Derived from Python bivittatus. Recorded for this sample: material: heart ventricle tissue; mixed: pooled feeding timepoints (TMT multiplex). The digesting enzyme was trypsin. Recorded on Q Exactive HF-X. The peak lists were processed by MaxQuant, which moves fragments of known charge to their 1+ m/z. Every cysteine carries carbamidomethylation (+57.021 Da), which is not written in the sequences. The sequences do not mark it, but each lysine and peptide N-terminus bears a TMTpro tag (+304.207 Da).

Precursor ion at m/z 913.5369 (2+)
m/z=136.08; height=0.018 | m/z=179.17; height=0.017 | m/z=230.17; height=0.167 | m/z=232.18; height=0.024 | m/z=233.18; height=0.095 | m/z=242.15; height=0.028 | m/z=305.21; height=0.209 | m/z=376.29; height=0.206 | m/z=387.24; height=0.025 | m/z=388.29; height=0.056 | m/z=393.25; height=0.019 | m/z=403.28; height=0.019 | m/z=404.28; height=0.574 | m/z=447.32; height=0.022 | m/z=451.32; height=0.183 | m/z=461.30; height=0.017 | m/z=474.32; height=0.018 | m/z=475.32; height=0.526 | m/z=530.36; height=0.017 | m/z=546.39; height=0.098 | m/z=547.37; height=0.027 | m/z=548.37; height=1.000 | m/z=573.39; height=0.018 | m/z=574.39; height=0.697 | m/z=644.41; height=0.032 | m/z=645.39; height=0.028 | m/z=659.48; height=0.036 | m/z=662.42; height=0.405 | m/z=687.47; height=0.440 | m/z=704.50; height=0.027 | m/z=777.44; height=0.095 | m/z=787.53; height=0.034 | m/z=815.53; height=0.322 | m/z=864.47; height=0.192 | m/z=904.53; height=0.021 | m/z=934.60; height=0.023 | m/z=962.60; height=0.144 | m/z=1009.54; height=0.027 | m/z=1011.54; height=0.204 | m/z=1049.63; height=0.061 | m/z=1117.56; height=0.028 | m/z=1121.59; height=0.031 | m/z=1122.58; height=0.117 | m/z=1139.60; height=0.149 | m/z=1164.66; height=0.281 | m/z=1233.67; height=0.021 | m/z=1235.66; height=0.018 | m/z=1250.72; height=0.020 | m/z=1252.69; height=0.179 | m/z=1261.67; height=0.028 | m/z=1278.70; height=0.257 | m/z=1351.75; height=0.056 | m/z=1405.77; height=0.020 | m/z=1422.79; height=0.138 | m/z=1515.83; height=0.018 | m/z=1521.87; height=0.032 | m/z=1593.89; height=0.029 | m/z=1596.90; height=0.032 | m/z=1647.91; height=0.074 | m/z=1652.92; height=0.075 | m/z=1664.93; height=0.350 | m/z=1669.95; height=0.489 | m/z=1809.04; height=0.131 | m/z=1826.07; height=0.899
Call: VAVIQFSDNPK
How sure: firm, 99%
Mods: only the fixed ones
Precursor error: -0.1 ppm
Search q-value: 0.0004
Taxon: Python bivittatus
Measured neutral mass: 1825.059 Da
Interpreted peaks: 242.15 = internal-IQ, 305.21 = whole tag, 376.29 = a1, 404.28 = b1, 447.32 = a2, 451.32 = y1, 475.32 = b2, 530.36 = y2-H2O, 546.39 = a3, 548.37 = y2, 574.39 = b3, 644.41 = y3-H2O, 645.39 = y3-NH3, 659.48 = a4, 662.42 = y3, 687.47 = b4, 777.44 = y4, 787.53 = a5, 815.53 = b5, 864.47 = y5, 904.53 = p-H2O++, 934.60 = a6, 962.60 = b6, 1011.54 = y6, 1049.63 = b7, 1121.59 = y7-H2O, 1122.58 = y7-NH3, 1139.60 = y7, 1164.66 = b8, 1235.66 = y8-NH3, 1252.69 = y8, 1261.67 = b9-NH3, 1278.70 = b9, 1351.75 = y9, 1405.77 = y10-NH3, 1422.79 = y10, 1826.07 = p